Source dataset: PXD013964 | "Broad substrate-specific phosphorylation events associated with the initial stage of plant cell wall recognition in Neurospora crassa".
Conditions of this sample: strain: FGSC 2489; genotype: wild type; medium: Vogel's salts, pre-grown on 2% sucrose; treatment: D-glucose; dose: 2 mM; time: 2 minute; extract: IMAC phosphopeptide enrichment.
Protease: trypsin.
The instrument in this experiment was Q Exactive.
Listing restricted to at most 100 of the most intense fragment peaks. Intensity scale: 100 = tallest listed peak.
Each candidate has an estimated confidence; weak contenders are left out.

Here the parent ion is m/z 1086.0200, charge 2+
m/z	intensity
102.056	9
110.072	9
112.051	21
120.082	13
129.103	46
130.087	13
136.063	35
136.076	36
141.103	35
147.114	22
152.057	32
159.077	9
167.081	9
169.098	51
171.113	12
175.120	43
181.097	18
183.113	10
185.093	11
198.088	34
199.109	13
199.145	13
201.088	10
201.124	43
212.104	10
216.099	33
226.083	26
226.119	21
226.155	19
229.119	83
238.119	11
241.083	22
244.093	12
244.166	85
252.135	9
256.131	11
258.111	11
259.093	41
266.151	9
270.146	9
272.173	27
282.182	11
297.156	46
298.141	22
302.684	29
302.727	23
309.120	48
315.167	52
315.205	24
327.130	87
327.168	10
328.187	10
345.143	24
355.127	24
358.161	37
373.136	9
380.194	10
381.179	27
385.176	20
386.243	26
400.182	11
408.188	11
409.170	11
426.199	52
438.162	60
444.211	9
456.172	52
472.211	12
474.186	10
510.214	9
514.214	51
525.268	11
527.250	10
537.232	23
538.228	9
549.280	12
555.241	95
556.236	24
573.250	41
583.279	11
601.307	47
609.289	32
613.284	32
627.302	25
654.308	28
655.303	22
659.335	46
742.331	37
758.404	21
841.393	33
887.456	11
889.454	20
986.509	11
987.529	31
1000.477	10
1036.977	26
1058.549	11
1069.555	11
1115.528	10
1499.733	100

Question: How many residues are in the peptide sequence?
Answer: Residues: 21.

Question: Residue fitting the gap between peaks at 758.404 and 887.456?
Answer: A difference of 129.052 is observed; it matches glutamate (E), residue mass 129.043.

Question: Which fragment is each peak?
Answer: [(147.114, "y1 +K"), (244.166, "y2 +P"), (315.205, "y3 +A"), (386.243, "y4 +A"), (659.335, "y7 +SAD"), (758.404, "y8 +V"), (887.456, "y9 +E"), (986.509, "y10 +V"), (1499.733, "y15"), (229.119, "b2 +VE"), (358.161, "b3 +E"), (472.211, "b4 +N"), (573.250, "b5 +T"), (129.103, "y1-18"), (130.087, "y1-17"), (226.155, "y2-18"), (549.280, "y11-18^2+"), (555.241, "b5-18"), (556.236, "b5-17"), (654.308, "b6-18"), (655.303, "b6-17"), (201.124, "a2"), (444.211, "a4"), (238.119, "internal-PAS-18"), (256.131, "internal-PAS"), (258.111, "internal-ADA"), (297.156, "internal-NTV-18"), (315.167, "internal-NTV"), (327.130, "internal-ENT-18"), (328.187, "internal-VEV"), (345.143, "internal-ENT"), (355.127, "internal-EEN-18"), (373.136, "internal-EEN"), (385.176, "internal-PASE"), (474.186, "internal-EENT"), (514.214, "internal-PASEE"), (613.284, "internal-PASEEV"), (102.056, "immonium E")]

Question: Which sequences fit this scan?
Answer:
1) VEENTVPASEEVEVSADAAPK, 0.99

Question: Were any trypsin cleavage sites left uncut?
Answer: No, none.

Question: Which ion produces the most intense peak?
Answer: Peak at m/z 1499.733, assigned y15: the last 15 residues (PASEEVEVSADAAPK), charge 1+.